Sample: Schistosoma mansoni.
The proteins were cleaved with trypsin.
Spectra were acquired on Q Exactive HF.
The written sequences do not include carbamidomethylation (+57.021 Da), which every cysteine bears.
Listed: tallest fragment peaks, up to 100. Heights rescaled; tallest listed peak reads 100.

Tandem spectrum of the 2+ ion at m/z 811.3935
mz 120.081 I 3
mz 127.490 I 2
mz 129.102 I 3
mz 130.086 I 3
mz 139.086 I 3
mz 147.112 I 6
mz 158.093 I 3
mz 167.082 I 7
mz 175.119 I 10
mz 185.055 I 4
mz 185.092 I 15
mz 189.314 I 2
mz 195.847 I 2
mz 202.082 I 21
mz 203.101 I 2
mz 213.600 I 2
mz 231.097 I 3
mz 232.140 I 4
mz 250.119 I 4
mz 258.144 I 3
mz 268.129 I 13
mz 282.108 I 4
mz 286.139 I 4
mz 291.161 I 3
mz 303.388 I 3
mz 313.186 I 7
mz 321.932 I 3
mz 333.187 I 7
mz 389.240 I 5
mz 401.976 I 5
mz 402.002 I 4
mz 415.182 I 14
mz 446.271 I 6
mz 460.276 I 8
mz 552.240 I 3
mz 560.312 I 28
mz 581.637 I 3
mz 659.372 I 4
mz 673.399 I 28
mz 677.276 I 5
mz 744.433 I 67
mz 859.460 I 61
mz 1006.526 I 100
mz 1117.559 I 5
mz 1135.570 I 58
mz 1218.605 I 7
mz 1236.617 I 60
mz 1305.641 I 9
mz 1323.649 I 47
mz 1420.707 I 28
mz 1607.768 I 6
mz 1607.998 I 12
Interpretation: SNPSTEFDALNLTGR (confident)
Modified residues: none
Calculated mass: 1620.7744 Da
Mass error: -1.2 ppm
Annotated peaks:
120.081,imm(F)
158.093,y1-NH3
167.082,PS-H2O internal
175.119,y1
185.055,b2-NH3
185.092,PS internal
202.082,b2
203.101,TE-CO internal
231.097,TE internal
232.140,y2
268.129,PST-H2O internal
282.108,b3-NH3
286.139,PST internal
333.187,y3
415.182,PSTE internal
446.271,y4
560.312,y5
673.399,y6
677.276,PSTEFD internal
744.433,y7
859.460,y8
1006.526,y9
1117.559,y10-H2O
1135.570,y10
1218.605,y11-H2O
1236.617,y11
1305.641,y12-H2O
1323.649,y12
1420.707,y13